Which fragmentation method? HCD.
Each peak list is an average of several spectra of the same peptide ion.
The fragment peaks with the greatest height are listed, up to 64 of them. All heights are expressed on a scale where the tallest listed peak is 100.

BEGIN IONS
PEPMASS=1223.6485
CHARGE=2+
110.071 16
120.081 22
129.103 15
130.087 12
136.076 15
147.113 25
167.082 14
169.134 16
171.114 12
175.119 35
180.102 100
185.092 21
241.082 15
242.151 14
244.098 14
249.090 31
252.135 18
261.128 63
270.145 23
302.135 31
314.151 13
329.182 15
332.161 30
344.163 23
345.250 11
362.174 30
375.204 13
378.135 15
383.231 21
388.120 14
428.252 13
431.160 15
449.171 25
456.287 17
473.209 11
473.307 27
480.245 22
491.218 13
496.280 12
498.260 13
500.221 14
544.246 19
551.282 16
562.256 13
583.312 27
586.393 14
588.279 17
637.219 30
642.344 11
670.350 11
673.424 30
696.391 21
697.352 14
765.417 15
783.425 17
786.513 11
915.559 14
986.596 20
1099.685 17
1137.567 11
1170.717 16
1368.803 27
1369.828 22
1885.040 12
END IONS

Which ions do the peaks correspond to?
  120.081 immonium F
  129.103 y(1)-H2O
  130.087 y(1)-NH3
  147.113 y(1)
  252.135 int. PTA-H2O
  261.128 b(2)
  270.145 int. PTA
  302.135 int. TEA
  314.151 int. PSF-H2O
  329.182 int. SIQ
  332.161 int. PSF
  344.163 b(3)-H2O
  345.250 y(3)
  362.174 b(3)
  378.135 int. M(+15.99)TE
  383.231 int. PTAL
  428.252 int. SIQV
  449.171 int. M(+15.99)TEA
  456.287 y(4)-NH3
  473.209 b(4)-H2O
  473.307 y(4)
  491.218 b(4)
  498.260 b(5)-CH4SO
  544.246 b(5)-H2O
  562.256 b(5)
  583.312 int. PTALAE
  586.393 y(5)
  673.424 y(6)
  786.513 y(7)
  915.559 y(8)
  986.596 y(9)
  1099.685 y(10)
  1170.717 y(11)
  1368.803 y(13)
  1369.828 y(13) isotope
  1885.040 y(18)

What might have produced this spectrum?
  LM(+15.99)TEAPSFANPTALAELSIQVVK | very high